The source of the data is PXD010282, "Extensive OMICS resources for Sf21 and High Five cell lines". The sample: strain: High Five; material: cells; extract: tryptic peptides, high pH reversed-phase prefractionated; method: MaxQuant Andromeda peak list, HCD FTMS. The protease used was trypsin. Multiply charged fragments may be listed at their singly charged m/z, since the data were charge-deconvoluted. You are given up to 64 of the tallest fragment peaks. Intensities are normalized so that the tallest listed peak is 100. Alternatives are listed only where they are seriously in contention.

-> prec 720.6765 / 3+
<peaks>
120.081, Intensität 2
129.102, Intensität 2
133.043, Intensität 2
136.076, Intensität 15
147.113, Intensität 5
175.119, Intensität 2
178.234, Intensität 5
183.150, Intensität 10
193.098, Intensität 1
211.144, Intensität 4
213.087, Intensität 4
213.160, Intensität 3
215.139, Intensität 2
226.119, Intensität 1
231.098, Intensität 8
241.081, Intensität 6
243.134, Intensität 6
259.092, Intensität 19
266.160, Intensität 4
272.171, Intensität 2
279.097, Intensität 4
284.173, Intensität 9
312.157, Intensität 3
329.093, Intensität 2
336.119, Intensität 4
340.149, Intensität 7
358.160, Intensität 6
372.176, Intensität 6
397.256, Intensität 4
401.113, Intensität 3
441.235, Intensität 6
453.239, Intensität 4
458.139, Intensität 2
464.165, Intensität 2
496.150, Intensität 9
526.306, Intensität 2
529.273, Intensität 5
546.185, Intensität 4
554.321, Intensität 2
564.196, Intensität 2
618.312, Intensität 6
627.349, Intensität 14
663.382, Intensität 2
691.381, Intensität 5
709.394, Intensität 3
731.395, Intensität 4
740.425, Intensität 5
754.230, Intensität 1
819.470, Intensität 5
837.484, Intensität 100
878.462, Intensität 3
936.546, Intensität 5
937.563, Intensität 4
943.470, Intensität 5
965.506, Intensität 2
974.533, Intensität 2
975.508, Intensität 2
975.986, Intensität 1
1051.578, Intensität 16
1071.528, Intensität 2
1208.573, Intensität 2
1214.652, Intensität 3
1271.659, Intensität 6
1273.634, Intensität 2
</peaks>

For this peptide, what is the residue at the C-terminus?
That is lysine (K).

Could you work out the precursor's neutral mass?
2159.008 Da, where the mass equals 3 times (m/z − 1.00728).

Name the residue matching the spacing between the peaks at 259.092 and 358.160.
The residue mass of valine (V) is 99.068, which matches the gap of 99.068.

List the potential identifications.
1) EEVLEEC[+57.0215]GYDVPITELHK [near certain, 99%]

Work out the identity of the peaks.
  129.102 y1-H2O
  133.043 immonium C(cam)
  136.076 immonium Y
  147.113 y1
  183.150 internal PI-CO
  211.144 internal PI
  213.160 internal VL
  215.139 internal IT
  231.098 a2
  241.081 b2-H2O
  243.134 internal LE
  259.092 b2
  266.160 y2-H2O
  279.097 internal YD
  284.173 y2
  312.157 internal DVP
  336.119 internal GYD
  340.149 b3-H2O
  358.160 b3
  372.176 internal LEE
  397.256 y3
  441.235 internal PITE
  453.239 b4-H2O
  496.150 internal C[+57.0215]GYD
  526.306 y4
  554.321 internal PITEL
  627.349 y5
  691.381 internal PITELH
  740.425 y6
  819.470 y7-H2O
  837.484 y7
  936.546 y8
  1051.578 y9
  1214.652 y10
  1271.659 y11

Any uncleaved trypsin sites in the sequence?
Missed sites: 0.